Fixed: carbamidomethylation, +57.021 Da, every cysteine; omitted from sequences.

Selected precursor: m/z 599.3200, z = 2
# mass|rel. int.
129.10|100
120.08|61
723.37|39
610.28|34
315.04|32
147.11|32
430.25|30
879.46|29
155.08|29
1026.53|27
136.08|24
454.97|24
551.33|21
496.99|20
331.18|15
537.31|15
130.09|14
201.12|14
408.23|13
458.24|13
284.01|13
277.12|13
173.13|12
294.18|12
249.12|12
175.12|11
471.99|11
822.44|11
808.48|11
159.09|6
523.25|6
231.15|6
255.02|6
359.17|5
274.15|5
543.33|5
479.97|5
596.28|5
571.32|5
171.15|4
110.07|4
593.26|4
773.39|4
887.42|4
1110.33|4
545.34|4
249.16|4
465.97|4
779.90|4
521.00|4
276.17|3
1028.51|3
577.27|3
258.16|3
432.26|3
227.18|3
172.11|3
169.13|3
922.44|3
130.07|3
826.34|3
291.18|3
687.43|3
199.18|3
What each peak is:
ion	m/z
imm(F)	120.08
y1-H2O	129.10
y1-NH3	130.09
y1	147.11
b1	172.11
y2-H2O	276.17
a2	291.18
y2	294.18
b3-NH3	359.17
y3	408.23
b4-NH3	458.24
y4	523.25
b5-NH3	571.32
y5-NH3	593.26
y5	610.28
y6	723.37
b7-NH3	773.39
y7	822.44
y8	879.46
b8-NH3	887.42
y9	1026.53
Best hit: [Carbamyl]-KFGVLSDNFK, 99%
PTMs: carbamylation on the N-terminus | Molecular formula: C55H84N14O16 | Calculated mass: 1196.6190 Da | Precursor error: +5.4 ppm | Matched intensity: 51% | Backbone bonds with an ion: 9 of 9 | From protein: Amidophosphoribosyltransferase (PPAT, Q06203) | Residues: 372-381 | Species: Homo sapiens | Measured neutral mass: 1196.625 Da | Residues whose order the peaks leave open: none

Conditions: The sample under study is from Homo sapiens. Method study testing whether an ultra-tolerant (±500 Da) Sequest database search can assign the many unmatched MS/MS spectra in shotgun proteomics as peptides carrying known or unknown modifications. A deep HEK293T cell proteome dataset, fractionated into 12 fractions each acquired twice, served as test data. The sample: strain: HEK293T; material: cells; method: Q Exactive, data-dependent MS/MS. The sample was digested using trypsin. Tandem mass spectra were obtained by HCD.